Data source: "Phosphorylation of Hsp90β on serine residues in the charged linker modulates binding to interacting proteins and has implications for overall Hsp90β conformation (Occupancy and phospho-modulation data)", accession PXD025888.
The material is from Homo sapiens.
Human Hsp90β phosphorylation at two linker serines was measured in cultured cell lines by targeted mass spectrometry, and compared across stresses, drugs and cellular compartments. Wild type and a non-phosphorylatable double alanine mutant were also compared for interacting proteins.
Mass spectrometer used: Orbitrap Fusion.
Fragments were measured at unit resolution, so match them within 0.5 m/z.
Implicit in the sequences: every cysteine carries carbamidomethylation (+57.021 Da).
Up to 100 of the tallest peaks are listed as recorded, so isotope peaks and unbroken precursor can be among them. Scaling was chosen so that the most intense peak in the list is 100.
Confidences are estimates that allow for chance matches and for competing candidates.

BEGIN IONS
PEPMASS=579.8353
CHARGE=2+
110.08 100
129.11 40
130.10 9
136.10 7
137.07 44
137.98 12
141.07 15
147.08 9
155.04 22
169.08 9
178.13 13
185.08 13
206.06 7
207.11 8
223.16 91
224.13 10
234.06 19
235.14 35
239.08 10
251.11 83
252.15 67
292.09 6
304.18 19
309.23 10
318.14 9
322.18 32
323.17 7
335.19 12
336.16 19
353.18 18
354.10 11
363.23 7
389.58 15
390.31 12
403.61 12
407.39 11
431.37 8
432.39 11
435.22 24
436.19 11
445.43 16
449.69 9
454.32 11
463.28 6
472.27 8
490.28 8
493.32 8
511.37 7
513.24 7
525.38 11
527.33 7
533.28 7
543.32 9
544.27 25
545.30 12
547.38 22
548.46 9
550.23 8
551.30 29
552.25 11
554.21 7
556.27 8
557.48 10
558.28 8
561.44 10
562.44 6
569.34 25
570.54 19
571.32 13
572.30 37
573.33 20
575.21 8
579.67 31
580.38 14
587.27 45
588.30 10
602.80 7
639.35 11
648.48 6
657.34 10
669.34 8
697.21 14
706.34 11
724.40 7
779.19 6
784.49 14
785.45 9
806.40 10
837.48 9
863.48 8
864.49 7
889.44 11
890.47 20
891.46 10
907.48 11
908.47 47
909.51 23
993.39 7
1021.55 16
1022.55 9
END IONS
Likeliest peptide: HLALHPHTPK[Label:13C(6)15N(2)] - 99%
Mods: a heavy SILAC label on K10
Molecular formula: C47[13C]6H83N15[15N]2O12
Precursor error: +1.0 ppm
Intensity explained: 46%
Bond coverage: 9 of 9
Protein match: TELO2-interacting protein 1 homolog (TTI1, O43156)
Observed mass: 1157.656 Da
Stretches of unproven order: none
Fragment matches: 137.07: y1-H2O, 155.04: y1, 223.16: a2, 235.14: y2-NH3, 251.11: b2, 252.15: y2, 304.18: b3-H2O, 322.18: b3, 335.19: y3-H2O or b6++, 336.16: y3-NH3, 353.18: y3, 435.22: b4, 472.27: y4-H2O, 490.28: y4, 511.37: y9++, 554.21: b5-H2O, 569.34: y5-H2O, 572.30: b5, 587.27: y5, 588.30: y5 M+1, 669.34: b6, 706.34: y6-H2O, 724.40: y6, 806.40: b7, 837.48: y7, 889.44: b8-H2O, 907.48: b8, 908.47: y8, 909.51: y8 M+1, 1021.55: y9, 1022.55: y9 M+1